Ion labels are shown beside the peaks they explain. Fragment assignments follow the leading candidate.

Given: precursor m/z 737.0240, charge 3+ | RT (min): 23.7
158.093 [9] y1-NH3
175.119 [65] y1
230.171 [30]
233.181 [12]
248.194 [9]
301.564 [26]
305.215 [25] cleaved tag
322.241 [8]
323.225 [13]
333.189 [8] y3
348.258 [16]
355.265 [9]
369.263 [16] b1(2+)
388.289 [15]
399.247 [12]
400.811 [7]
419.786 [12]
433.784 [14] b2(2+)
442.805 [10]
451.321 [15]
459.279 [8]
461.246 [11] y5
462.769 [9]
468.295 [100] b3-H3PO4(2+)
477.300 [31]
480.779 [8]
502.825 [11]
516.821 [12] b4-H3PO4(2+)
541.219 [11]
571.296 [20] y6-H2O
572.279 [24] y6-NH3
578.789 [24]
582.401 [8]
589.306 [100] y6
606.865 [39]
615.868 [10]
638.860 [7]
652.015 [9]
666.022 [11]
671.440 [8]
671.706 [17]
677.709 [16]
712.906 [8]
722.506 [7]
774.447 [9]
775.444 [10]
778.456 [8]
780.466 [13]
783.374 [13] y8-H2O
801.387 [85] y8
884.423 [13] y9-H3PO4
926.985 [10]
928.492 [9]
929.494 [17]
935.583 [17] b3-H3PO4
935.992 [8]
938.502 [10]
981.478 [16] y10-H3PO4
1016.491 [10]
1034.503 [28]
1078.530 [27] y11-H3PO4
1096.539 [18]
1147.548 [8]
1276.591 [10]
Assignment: (tmtpro)-K(tmtpro)ES(ph)PPT(ph)PDQGAASR
Certainty: 0.99
Mods: a TMTpro tag on the N-terminus, a TMTpro tag on K1, phosphorylation on S3 and phosphorylation on T6
Calculated monoisotopic mass: 2208.0474 Da
Mass error: +1.2 ppm
Bond coverage: 7 of 13
Source protein: Serine/threonine-protein kinase PAK 5 (Pak5, Q8C015)
Location: 102-115
Taxon: Mus musculus

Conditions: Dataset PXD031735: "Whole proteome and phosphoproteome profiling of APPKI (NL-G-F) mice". Organism(s): Mus musculus. Conditions of this sample: material: brain. Proteolysis: trypsin. Instrument: Q Exactive HF (fragmentation by HCD).